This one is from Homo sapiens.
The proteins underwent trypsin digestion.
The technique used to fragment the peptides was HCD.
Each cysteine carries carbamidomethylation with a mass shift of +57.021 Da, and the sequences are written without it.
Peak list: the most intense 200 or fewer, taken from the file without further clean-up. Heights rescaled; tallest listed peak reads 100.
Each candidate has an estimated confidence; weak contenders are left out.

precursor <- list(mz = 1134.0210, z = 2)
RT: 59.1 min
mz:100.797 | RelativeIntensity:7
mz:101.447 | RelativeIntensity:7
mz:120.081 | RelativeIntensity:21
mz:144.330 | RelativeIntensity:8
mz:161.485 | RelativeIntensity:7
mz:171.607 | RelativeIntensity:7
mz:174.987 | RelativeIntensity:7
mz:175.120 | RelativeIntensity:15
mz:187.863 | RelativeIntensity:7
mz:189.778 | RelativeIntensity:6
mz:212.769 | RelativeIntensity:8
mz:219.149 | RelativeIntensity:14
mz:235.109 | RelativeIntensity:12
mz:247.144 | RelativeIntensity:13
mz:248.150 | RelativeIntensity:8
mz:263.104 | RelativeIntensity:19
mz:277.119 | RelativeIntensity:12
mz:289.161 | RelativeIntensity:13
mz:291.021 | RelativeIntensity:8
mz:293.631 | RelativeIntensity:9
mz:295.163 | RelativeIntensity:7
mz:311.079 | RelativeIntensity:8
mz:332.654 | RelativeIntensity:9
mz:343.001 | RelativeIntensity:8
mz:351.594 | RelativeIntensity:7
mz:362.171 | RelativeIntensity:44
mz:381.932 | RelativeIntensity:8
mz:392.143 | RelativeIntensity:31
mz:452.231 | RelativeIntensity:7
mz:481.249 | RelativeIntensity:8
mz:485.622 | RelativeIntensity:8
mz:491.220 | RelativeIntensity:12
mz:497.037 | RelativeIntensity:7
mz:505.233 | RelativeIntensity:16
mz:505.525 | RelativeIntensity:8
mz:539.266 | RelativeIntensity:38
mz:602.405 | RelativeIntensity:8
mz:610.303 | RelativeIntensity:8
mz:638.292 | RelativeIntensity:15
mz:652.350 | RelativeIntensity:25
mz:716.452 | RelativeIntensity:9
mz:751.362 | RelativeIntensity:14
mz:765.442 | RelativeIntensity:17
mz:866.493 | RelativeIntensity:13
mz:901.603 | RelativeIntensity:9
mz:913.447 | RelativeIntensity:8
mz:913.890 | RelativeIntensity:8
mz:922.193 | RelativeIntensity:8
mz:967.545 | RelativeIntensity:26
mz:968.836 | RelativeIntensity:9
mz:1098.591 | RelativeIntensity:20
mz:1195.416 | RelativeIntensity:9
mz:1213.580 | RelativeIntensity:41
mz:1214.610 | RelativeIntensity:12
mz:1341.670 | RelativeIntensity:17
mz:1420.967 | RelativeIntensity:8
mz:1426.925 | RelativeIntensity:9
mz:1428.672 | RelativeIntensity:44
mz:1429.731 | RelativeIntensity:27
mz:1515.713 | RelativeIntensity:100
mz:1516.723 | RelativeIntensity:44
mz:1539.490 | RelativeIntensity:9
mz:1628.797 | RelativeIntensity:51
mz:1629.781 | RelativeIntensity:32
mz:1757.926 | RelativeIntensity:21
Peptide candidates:
#1 VFDFELSSQDMTTLLSYNR picked at isotope +1 | 0.90
Modifications: none; Calculated mass: 2265.0623 Da; Matched intensity: 60%; Taxon: Homo sapiens; Observed mass: 2266.027 Da (M+1 peak); Order not fixed by the main ion series: V1-F2, F4-E5, D10-T13
Ions assigned: 120.08 is imm. F; 175.12 is y1+; 219.15 is a2+; 235.11 is int FD-CO; 247.14 is b2+; 263.10 is int FD; 277.12 is int FE; 289.16 is y2+; 362.17 is b3+; 392.14 is int DFE; 452.23 is y3+; 491.22 is b4-H2O+; 505.23 is int DFEL; 539.27 is y4+; 638.29 is b5+; 652.35 is y5+; 751.36 is b6+; 765.44 is y6+; 1213.58 is y10+; 1341.67 is y11+; 1428.67 is y12+; 1515.71 is y13+; 1516.72 is y13+ isotope; 1628.80 is y14+